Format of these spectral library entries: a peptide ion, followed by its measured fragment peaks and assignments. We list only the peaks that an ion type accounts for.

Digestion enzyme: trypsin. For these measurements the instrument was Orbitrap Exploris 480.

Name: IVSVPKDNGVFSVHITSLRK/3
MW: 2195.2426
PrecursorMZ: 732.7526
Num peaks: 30
110.071 263 H immonium
120.081 165 F immonium
129.102 199 y1-H2O
159.113 108 int(VS-CO)
185.165 458 a2
187.108 76 int(VS)
213.160 379 b2
226.155 155 int(PK)
282.181 368 b3-H2O
300.191 293 b3
381.250 89 b4-H2O
427.761 172 y7^2
503.332 67 y4
604.378 269 y5
611.316 116 int(PKDNGV)
717.461 279 y6
729.415 80 y13^2
786.932 127 y14^2
850.978 104 y15^2
854.523 329 y7
890.492 70 y16-H2O^2
890.992 192 b17^2
899.503 999 y16^2
910.491 67 b9
953.587 54 y8
992.557 156 y18^2
1040.628 104 y9
1187.689 206 y10
1343.761 63 y12
1572.845 57 y14
How sure: very high

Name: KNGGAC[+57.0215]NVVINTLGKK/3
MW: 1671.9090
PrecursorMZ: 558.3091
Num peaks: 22
129.102 999 y1-H2O
130.086 96 y1-NH3
133.043 124 C(cam) immonium
147.112 146 y1
186.123 185 int(GK)
294.631 81 b6^2
329.183 104 int(INT)
332.227 201 y3
351.655 122 b7^2
401.187 147 b8^2
428.220 235 b5
445.315 94 y4
546.361 141 y5
588.256 244 b6
643.380 78 y6-NH3
660.402 473 y6
685.268 155 b7-NH3
702.297 736 b7
773.490 785 y7
801.363 437 b8
872.557 692 y8
900.442 165 b9
How sure: very high